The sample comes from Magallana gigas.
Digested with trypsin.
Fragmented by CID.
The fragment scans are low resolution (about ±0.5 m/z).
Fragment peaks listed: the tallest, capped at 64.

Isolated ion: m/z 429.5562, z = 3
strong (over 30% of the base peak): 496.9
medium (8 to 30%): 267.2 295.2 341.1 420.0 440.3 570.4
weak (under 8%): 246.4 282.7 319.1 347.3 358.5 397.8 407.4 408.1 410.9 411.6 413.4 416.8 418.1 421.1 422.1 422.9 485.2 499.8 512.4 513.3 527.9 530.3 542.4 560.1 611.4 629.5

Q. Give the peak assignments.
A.
347.3 → y5 2+
411.6 → y6 2+ +E
440.3 → y7 2+ +G
496.9 → y8 2+ +L
570.4 → y9 2+ +F
295.2 → b2 +FF
267.2 → a2

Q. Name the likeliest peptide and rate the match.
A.
#1 FFLGEENFRK (secure)

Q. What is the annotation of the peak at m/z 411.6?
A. The ion y6 2+ accounts for m/z 411.6: the last 6 residues (EENFRK), charge 2+.